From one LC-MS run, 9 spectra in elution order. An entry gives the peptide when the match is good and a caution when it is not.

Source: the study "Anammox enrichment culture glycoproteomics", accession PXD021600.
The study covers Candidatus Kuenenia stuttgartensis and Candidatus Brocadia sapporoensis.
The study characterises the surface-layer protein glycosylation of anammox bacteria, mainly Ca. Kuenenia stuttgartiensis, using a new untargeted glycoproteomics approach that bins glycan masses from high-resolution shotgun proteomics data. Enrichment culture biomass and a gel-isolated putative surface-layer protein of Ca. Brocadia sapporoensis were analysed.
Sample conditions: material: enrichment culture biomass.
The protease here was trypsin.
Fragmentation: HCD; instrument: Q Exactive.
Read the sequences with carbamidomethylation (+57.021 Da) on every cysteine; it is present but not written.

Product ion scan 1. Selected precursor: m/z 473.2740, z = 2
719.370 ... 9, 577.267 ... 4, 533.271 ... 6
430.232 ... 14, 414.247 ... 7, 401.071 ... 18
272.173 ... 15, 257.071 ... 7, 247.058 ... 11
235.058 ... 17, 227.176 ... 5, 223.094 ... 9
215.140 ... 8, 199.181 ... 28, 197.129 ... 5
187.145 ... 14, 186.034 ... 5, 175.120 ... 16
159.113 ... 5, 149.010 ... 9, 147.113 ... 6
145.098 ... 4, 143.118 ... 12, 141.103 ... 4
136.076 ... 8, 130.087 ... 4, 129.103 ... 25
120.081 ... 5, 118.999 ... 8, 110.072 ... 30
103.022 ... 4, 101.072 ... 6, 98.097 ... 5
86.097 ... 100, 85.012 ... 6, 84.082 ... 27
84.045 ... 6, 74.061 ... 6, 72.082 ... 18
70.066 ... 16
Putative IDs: {"IISVTGNNK": "probable"}
Formula: C40H72N12O14
Share of listed intensity explained: 46%
Backbone bonds with an ion: 3 of 8
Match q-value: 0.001
Assigned peaks:
- L/I immonium, 86.097
- a2, 199.181
- K-NH3 immonium, 84.082
- y1-H2O, 129.103
- V immonium, 72.082
- y7, 719.370
- T immonium, 74.061
- y5, 533.271
- y1, 147.113
- b2, 227.176
- y1-NH3, 130.087

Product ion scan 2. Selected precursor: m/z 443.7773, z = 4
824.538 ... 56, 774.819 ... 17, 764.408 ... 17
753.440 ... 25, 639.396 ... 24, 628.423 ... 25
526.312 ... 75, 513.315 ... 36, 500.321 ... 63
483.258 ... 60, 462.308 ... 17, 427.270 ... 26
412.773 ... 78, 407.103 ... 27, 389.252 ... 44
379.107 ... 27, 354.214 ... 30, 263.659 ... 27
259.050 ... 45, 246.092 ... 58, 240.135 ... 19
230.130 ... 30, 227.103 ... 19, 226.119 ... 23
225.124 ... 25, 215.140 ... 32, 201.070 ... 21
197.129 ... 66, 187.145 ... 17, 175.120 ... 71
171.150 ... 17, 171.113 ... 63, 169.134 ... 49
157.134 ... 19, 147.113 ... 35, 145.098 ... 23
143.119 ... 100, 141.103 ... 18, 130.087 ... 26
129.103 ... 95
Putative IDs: {"KQPEPVAVVPVKPQKK": "probable"}
Formula: C82H142N22O21
Share of listed intensity explained: 33%
Backbone bonds with an ion: 7 of 15
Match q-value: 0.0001
Protein match: Exported protein (KsCSTR_03850, Q1PXV0)
Organism: Kuenenia stuttgartiensis
Assigned peaks:
- y1-H2O, 129.103
- y7++, 412.773
- y4, 500.321
- b4, 483.258
- y7, 824.538
- y1, 147.113
- b3, 354.214
- y1-NH3, 130.087
- y5, 628.423
- b2-NH3, 240.135
- y8++, 462.308

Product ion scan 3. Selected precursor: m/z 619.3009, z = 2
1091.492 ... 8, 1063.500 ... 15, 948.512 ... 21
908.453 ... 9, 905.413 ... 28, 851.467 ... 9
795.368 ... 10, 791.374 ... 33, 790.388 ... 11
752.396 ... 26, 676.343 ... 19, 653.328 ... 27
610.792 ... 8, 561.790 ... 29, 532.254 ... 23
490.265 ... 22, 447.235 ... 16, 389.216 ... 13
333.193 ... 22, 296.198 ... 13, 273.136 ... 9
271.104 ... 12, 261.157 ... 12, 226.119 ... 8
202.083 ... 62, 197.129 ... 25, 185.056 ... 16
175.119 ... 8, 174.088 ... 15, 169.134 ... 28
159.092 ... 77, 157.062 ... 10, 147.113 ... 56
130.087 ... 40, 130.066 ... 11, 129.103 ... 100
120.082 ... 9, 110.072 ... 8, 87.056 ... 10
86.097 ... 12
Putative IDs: {"DKRFEDNWK": "probable"}
Formula: C55H80N16O17
Share of listed intensity explained: 54%
Backbone bonds with an ion: 5 of 8
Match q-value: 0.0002
Protein match: Nitrite oxidoreductase subunit A (narG, Q1PZD8)
Organism: Kuenenia stuttgartiensis
Assigned peaks:
- y1-H2O, 129.103
- W immonium, 159.092
- y1, 147.113
- y1-NH3, 130.087
- b6, 791.374
- y8++, 561.790
- b7, 905.413
- y2, 333.193
- b5, 676.343
- y3, 447.235
- a8, 1063.500
- N immonium, 87.056
- F immonium, 120.082
- b2-H2O, 226.119
- precursor-NH3++, 610.792
- b8, 1091.492
Probably mixed in: NSSPVVYTGANK (2+, m/z 618.82): b2 202.083, y2 261.157, y4 389.216, y5 490.265, y6 653.328, y7 752.396, y8 851.467, y9 948.512

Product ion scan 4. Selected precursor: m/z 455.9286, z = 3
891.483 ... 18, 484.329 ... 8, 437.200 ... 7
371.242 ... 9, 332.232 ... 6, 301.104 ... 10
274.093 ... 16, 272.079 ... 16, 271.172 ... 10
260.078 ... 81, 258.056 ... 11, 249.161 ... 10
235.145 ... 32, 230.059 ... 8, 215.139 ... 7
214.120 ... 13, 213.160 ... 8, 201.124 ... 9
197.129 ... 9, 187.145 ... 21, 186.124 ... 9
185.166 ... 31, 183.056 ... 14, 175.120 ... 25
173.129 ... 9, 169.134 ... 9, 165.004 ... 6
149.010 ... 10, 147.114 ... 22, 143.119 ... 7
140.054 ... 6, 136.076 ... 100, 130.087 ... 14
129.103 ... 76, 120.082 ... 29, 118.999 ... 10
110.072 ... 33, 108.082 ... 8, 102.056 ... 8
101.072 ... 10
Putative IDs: {"VLYVTDETLGKK": "probable"}
Formula: C62H104N14O20
Share of listed intensity explained: 38%
Backbone bonds with an ion: 4 of 11
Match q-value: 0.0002
Protein match: 5'-methylthioadenosine nucleosidase (mtnA, Q1Q1K1)
Organism: Kuenenia stuttgartiensis
Assigned peaks:
- Y immonium, 136.076
- y1-H2O, 129.103
- a2, 185.166
- y1, 147.114
- y8, 891.483
- y1-NH3, 130.087
- b2, 213.160
- E immonium, 102.056
- y3, 332.232

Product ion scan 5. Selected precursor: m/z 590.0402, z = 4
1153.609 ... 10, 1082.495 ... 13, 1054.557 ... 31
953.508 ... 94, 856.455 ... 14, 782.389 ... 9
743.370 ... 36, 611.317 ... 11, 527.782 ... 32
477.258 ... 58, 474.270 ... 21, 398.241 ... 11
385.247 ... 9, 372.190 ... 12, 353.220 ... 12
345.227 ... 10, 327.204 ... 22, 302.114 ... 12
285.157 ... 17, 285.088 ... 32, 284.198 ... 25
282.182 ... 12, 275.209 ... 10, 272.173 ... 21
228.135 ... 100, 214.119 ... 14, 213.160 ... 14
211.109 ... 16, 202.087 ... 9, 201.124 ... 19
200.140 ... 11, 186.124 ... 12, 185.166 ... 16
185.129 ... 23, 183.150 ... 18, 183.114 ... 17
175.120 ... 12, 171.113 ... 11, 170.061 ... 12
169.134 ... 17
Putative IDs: {"GVWDPVKTGYTAGNENDFMKK": "possible"}
Assigned peaks:
- y9, 1082.495
- y2, 275.209
- y6, 782.389

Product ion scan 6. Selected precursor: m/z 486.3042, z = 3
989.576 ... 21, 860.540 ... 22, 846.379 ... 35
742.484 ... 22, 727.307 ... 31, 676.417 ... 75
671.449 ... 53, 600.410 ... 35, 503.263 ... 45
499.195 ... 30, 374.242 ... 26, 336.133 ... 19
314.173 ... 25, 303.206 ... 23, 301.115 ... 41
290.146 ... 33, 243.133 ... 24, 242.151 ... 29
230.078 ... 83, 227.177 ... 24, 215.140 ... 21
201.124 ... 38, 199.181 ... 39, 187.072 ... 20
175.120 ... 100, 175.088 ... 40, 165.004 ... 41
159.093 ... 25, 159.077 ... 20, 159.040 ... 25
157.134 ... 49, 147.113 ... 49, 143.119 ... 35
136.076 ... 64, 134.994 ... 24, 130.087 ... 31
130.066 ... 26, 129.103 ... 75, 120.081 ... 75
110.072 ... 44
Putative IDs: {"AGILLEALPYIKR": "probable"}
Formula: C69H117N17O17
Share of listed intensity explained: 22%
Backbone bonds with an ion: 5 of 12
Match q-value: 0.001
Protein match: Acetylglutamate kinase (argB, Q1PX84)
Organism: Kuenenia stuttgartiensis
Assigned peaks:
- y1, 175.120
- y5, 676.417
- Y immonium, 136.076
- b3, 242.151
- int LEA, 314.173
- y7, 860.540
- y8, 989.576

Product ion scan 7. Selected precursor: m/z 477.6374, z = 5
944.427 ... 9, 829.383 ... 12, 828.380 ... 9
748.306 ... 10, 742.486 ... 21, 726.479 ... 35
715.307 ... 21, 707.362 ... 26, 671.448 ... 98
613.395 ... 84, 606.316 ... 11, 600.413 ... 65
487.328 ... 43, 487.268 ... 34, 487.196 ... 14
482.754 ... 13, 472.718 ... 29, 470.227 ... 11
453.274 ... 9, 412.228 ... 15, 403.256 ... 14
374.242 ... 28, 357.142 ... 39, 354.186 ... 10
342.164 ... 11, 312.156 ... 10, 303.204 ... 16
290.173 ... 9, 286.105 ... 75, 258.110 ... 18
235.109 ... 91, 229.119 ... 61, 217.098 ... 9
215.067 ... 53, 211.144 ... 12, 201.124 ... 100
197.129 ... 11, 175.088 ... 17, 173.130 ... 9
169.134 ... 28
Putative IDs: {"DFPVDFSHFNITGSITGHHQK": "possible"}
Assigned peaks:
- a2, 235.109
- y6, 707.362
- y3, 412.228
- y9++, 482.754
- y5, 606.316
- y6++, 354.186

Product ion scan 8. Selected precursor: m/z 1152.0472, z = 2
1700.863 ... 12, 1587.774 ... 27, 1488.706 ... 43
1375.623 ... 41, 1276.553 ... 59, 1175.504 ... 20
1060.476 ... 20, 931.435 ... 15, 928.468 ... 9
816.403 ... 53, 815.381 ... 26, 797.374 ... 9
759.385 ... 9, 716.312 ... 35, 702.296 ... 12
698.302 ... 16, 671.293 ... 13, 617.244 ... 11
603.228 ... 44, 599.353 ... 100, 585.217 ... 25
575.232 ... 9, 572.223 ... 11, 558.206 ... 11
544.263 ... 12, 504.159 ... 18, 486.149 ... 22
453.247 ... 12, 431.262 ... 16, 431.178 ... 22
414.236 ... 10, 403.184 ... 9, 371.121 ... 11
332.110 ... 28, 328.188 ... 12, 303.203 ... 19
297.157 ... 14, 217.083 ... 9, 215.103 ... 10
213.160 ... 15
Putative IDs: {"GDSEDVIVLVTDEDGCPAQGVK": "confident"}
Formula: C95H155N25O39S
Share of listed intensity explained: 91%
Backbone bonds with an ion: 14 of 21
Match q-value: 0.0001
Assigned peaks:
- y6, 599.353
- y12, 1276.553
- y8, 816.403
- b6, 603.228
- y14, 1488.706
- y13, 1375.623
- b7, 716.312
- int DSE, 332.110
- y15, 1587.774
- b8, 815.381
- b6-H2O, 585.217
- int SEDV, 431.178
- b5-H2O, 486.149
- y10, 1060.476
- y11, 1175.504
- y3, 303.203
- b5, 504.159
- b7-H2O, 698.302
- y4, 431.262
- int VI, 213.160
- y9, 931.435
- int PAQ, 297.157
- int PAQGV, 453.247
- int DVI, 328.188
- y16, 1700.863
- b4-H2O, 371.121
- y4-NH3, 414.236
- int DV, 215.103
- a6, 575.232
- int SE, 217.083
- y7, 759.385
- b8-H2O, 797.374
- b9, 928.468

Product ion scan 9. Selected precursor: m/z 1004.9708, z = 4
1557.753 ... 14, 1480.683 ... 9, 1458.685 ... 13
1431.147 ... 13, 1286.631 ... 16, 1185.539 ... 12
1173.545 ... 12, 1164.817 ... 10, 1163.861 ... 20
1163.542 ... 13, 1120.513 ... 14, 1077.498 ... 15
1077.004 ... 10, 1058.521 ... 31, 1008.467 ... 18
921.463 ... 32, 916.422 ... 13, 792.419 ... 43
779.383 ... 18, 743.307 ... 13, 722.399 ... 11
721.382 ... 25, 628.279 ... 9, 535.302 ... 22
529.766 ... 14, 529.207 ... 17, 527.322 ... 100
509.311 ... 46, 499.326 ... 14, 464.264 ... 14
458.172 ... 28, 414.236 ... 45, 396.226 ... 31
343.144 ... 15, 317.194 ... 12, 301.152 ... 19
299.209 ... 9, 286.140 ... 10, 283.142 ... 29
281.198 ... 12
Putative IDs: {"IDGKLPNM(ox)DAVDYTLESHGQTGDVGDLDHEAWAFAGR": "possible"}
Assigned peaks:
- b5, 527.322
- b5-H2O, 509.311
- b4, 414.236
- b4-H2O, 396.226
- b7-NH3, 721.382
- int DGK, 301.152
- b18++, 1008.467
- a5, 499.326
- b3, 286.140
- int GKL, 299.209